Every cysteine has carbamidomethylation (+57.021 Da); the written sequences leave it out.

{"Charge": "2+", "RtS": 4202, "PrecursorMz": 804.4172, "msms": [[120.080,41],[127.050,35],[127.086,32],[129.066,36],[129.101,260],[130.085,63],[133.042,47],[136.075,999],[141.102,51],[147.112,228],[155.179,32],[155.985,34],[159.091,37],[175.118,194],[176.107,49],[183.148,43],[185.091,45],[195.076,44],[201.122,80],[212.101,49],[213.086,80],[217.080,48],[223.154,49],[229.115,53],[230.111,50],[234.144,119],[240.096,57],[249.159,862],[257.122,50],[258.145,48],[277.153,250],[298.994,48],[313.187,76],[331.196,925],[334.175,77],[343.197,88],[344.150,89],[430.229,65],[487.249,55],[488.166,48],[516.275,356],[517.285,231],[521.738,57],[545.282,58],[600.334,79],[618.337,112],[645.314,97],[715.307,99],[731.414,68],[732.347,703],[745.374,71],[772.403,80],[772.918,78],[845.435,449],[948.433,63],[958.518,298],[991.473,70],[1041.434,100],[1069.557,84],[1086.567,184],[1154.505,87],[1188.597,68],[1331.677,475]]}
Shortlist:
  YLGSTQLISEGQPSK (confidence 99%)
Formula: C70H114N18O25
Calculated mass: 1606.8203 Da
Error: -0.3 ppm
Bond coverage: 11 of 14
Species: Mytilus edulis
Peak annotations: immonium Y at 136.075, y3 at 331.196, a2 at 249.159, y7 at 732.347, y13 at 1331.677, y8 at 845.435, y5 at 516.275, y9 at 958.518, y1-H2O at 129.101, b2 at 277.153, y1 at 147.112, y10 at 1086.567, y2 at 234.144, y6 at 645.314, internal TQL at 343.197, y10-NH3 at 1069.557, internal IS at 201.122, b3 at 334.175, y3-H2O at 313.187, internal STQL at 430.229, y1-NH3 at 130.085, internal TQ at 230.111, internal TQ-H2O at 212.101, internal SE at 217.080, internal LGS at 258.145, internal PS at 185.091

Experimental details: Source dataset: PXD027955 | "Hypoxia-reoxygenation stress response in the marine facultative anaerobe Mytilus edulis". The sample analysed here came from Mytilus edulis. Sample conditions: material: digestive gland mitochondria; extract: phosphoprotein enrichment; treatment: hypoxia-reoxygenation (10 min anoxia, 15 min reoxygenation). Cleavage enzyme: trypsin. Mass spectrometer: Q Exactive.